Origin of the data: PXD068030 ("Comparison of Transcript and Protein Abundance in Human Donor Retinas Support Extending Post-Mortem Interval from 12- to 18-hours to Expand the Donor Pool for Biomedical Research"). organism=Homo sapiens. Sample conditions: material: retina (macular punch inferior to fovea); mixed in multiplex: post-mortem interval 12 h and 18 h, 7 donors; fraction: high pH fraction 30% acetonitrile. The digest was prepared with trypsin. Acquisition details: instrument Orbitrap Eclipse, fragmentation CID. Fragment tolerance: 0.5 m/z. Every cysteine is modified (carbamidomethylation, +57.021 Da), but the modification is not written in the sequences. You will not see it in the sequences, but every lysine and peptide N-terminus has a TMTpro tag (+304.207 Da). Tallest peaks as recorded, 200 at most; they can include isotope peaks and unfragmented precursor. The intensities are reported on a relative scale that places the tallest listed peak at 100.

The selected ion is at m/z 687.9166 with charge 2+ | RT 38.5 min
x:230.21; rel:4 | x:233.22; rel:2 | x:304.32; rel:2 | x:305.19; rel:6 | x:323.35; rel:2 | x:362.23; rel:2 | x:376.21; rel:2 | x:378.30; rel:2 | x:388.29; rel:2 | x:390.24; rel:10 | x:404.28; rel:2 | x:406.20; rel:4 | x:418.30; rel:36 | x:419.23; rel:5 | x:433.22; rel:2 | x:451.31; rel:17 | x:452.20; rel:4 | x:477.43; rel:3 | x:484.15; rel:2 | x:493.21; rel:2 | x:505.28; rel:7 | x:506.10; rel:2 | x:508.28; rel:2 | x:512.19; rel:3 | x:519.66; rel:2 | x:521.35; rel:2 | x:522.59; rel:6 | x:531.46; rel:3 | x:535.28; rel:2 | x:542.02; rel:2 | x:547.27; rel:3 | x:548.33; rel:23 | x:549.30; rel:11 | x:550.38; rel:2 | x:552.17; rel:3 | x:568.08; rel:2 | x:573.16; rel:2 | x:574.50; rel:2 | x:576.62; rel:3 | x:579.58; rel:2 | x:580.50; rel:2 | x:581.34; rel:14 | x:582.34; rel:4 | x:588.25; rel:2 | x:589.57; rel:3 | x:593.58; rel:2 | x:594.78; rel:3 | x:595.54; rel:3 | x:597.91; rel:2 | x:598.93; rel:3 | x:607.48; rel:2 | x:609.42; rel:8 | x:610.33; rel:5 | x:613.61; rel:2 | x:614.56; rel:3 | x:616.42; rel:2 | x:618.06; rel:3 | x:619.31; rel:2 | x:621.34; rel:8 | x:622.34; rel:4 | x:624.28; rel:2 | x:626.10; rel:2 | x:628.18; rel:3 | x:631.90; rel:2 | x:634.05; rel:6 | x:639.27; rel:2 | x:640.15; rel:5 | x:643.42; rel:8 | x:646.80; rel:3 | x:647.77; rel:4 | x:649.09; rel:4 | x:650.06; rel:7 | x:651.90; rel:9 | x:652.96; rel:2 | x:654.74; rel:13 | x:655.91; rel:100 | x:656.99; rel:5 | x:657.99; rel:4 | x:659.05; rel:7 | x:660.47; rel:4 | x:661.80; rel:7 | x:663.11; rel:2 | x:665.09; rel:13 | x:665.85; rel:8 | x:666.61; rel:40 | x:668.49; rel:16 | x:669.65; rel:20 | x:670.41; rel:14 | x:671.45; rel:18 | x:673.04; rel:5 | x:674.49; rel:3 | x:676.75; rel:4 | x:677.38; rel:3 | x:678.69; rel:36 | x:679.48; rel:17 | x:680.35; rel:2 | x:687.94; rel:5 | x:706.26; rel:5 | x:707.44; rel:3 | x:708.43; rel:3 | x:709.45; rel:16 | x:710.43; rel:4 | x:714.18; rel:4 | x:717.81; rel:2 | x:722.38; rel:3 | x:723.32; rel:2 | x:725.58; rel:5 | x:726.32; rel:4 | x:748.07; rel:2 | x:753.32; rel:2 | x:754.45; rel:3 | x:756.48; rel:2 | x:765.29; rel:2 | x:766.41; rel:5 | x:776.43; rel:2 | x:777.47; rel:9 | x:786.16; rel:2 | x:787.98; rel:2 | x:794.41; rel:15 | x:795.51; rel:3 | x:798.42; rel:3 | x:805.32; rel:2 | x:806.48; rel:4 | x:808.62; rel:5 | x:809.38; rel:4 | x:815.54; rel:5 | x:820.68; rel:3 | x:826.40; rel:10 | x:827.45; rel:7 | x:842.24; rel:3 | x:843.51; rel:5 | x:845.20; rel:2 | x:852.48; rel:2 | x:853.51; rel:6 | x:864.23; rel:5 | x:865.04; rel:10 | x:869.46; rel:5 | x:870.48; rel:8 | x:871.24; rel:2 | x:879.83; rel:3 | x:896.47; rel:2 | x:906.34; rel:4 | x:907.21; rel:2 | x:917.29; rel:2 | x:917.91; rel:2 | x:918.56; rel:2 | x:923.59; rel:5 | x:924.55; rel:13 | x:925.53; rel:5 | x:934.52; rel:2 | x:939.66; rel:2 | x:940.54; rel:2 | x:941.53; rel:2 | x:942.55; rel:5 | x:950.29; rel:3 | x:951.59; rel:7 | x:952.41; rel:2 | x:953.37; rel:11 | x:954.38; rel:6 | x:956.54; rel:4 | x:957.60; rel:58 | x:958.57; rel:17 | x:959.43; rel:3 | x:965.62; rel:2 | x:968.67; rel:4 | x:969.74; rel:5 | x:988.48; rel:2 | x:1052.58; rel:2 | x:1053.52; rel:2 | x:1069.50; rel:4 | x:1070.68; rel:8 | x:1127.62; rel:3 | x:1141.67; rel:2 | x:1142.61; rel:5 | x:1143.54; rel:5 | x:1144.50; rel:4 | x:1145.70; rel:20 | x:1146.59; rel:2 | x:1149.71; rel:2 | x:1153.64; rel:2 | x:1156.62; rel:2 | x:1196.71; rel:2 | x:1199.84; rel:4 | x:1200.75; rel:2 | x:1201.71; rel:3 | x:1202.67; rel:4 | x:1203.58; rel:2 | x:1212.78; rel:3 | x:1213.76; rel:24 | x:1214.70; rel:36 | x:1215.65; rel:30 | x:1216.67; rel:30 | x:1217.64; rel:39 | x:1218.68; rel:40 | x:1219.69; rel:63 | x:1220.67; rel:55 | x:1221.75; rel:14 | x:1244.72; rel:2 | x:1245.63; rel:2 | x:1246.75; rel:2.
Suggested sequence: IYQGSAK (almost certain)
Modified residues: only the fixed ones | Calculated monoisotopic mass: 1373.8164 Da | Error: +1.6 ppm | Matched intensity: 23% | Cleavages seen: 6 of 6 | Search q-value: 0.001 | Measured neutral mass: 1373.819 Da | Order taken from the database: none
Identified fragments: a_1 = 390.24, b_1 = 418.30, b_1+i = 419.23, y_1 = 451.31, y_1+i = 452.20, y_2-NH3 = 505.28, y_2-NH3+i = 506.10, b_2 = 581.34, b_2+i = 582.34, y_3 = 609.42, y_4 = 666.61, precursor-H2O^2 = 678.69, b_3 = 709.45, b_3+i = 710.43, b_4 = 766.41, y_5-NH3 = 777.47, y_5 = 794.41, y_5+i = 795.51, b_5 = 853.51, b_6 = 924.55, b_6+i = 925.53, y_6 = 957.60, y_6+i = 958.57